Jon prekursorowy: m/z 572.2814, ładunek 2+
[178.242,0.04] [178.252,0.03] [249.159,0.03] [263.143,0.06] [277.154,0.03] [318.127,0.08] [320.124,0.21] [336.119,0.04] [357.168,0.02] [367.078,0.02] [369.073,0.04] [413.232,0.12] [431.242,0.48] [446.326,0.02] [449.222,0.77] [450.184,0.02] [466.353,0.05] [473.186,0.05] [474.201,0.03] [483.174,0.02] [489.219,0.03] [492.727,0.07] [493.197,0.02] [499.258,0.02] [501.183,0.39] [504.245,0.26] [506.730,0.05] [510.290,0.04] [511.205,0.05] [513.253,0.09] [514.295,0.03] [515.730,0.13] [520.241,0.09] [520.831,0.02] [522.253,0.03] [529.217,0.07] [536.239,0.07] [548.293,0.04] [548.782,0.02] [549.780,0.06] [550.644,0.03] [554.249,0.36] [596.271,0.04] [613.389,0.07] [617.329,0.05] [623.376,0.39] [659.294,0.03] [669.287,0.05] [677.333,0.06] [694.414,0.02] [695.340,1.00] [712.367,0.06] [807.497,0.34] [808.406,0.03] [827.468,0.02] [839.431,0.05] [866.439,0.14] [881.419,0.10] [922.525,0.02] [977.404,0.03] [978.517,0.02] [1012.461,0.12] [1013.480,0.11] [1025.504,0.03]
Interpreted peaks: 695.34 -> b6, 449.22 -> y3, 1012.46 -> b8, 881.42 -> b7, 677.33 -> b6-H2O, 263.14 -> y2, 548.29 -> y4, 596.27 -> b5, 808.41 -> y6
Top hit: FTSPYVWML
Reliability: 0.99
Precursor error: +1.0 ppm | Matched intensity: 32% | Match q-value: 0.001 | From protein: F-box/LRR-repeat protein 5 (FBXL5, Q9UKA1) | Location: 474-482

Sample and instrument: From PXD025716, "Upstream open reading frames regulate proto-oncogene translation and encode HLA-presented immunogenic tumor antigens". Source organism: Homo sapiens. Experimental condition: material: CD34-enriched hematopoietic progenitor cells from mobilized blood; clinical group: benign (no hematological malignancy); extract: HLA class I peptides (W6/32 immunoaffinity); method: nano-LC-MS/MS, Orbitrap Fusion Lumos, CID, positive. Which protease was used? None; the peptides were measured undigested. For these spectra the fragmentation method was CID.